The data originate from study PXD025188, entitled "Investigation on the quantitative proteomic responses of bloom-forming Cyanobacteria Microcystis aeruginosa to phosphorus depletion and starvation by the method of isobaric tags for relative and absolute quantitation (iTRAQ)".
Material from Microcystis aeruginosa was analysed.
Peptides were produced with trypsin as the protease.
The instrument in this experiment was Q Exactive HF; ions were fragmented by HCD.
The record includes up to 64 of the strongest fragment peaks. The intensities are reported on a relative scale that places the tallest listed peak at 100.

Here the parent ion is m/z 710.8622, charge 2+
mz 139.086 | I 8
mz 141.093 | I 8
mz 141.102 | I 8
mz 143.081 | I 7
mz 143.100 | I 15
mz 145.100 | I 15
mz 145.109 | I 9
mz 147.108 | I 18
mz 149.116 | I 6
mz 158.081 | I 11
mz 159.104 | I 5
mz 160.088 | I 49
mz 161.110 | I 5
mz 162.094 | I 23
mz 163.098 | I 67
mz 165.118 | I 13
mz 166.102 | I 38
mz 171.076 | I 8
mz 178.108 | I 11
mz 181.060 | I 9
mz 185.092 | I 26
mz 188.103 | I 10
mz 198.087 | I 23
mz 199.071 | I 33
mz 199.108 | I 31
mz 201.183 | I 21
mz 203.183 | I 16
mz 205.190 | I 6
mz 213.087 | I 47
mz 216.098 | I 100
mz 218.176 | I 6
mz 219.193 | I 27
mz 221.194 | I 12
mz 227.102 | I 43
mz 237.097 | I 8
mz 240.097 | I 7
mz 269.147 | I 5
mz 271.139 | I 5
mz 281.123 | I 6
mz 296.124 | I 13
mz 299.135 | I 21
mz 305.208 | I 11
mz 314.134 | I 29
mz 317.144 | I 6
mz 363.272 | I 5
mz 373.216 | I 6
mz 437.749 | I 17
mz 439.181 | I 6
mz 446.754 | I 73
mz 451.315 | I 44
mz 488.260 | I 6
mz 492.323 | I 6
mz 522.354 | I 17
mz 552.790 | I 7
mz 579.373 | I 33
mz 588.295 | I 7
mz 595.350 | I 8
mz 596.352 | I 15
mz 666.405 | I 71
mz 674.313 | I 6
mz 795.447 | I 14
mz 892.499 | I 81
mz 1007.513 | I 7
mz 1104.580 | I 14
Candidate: NTTPDPESGAK(itraq8)
Conf.: very strong
Modifications: an iTRAQ 8-plex tag on K11; Calculated mass: 1419.7148 Da; Matched intensity: 59%; Protein match: Photosystem I reaction center subunit III (psaF, B0JUV3); Species: Microcystis aeruginosa; Neutral mass: 1419.710 Da; Order not fixed by the main ion series: N1-T2, P4-D5
Fragment assignments:
mz 139.086 | I 8 | assignment n/a
mz 141.093 | I 8 | assignment n/a
mz 141.102 | I 8 | assignment n/a
mz 143.081 | I 7 | assignment n/a
mz 143.100 | I 15 | assignment n/a
mz 145.100 | I 15 | assignment n/a
mz 145.109 | I 9 | assignment n/a
mz 147.108 | I 18 | assignment n/a
mz 149.116 | I 6 | assignment n/a
mz 158.081 | I 11 | assignment n/a
mz 159.104 | I 5 | assignment n/a
mz 160.088 | I 49 | assignment n/a
mz 161.110 | I 5 | assignment n/a
mz 162.094 | I 23 | assignment n/a
mz 163.098 | I 67 | assignment n/a
mz 165.118 | I 13 | assignment n/a
mz 166.102 | I 38 | assignment n/a
mz 171.076 | I 8 | assignment n/a
mz 178.108 | I 11 | assignment n/a
mz 181.060 | I 9 | assignment n/a
mz 185.092 | I 26 | assignment int PD-CO
mz 188.103 | I 10 | assignment a2
mz 198.087 | I 23 | assignment b2-H2O
mz 199.071 | I 33 | assignment b2-NH3
mz 199.108 | I 31 | assignment int TP
mz 201.183 | I 21 | assignment n/a
mz 203.183 | I 16 | assignment n/a
mz 205.190 | I 6 | assignment n/a
mz 213.087 | I 47 | assignment int PD
mz 216.098 | I 100 | assignment b2
mz 218.176 | I 6 | assignment n/a
mz 219.193 | I 27 | assignment n/a
mz 221.194 | I 12 | assignment n/a
mz 227.102 | I 43 | assignment int PE
mz 237.097 | I 8 | assignment n/a
mz 240.097 | I 7 | assignment n/a
mz 269.147 | I 5 | assignment n/a
mz 271.139 | I 5 | assignment n/a
mz 281.123 | I 6 | assignment n/a
mz 296.124 | I 13 | assignment int TPD-H2O
mz 299.135 | I 21 | assignment b3-H2O
mz 305.208 | I 11 | assignment n/a
mz 314.134 | I 29 | assignment int TPD
mz 317.144 | I 6 | assignment b3
mz 363.272 | I 5 | assignment n/a
mz 373.216 | I 6 | assignment n/a
mz 437.749 | I 17 | assignment y6-H2O++
mz 439.181 | I 6 | assignment int PDPE
mz 446.754 | I 73 | assignment y6++
mz 451.315 | I 44 | assignment y1
mz 488.260 | I 6 | assignment n/a
mz 492.323 | I 6 | assignment n/a
mz 522.354 | I 17 | assignment y2
mz 552.790 | I 7 | assignment y8++
mz 579.373 | I 33 | assignment y3
mz 588.295 | I 7 | assignment n/a
mz 595.350 | I 8 | assignment n/a
mz 596.352 | I 15 | assignment n/a
mz 666.405 | I 71 | assignment y4
mz 674.313 | I 6 | assignment n/a
mz 795.447 | I 14 | assignment y5
mz 892.499 | I 81 | assignment y6
mz 1007.513 | I 7 | assignment n/a
mz 1104.580 | I 14 | assignment y8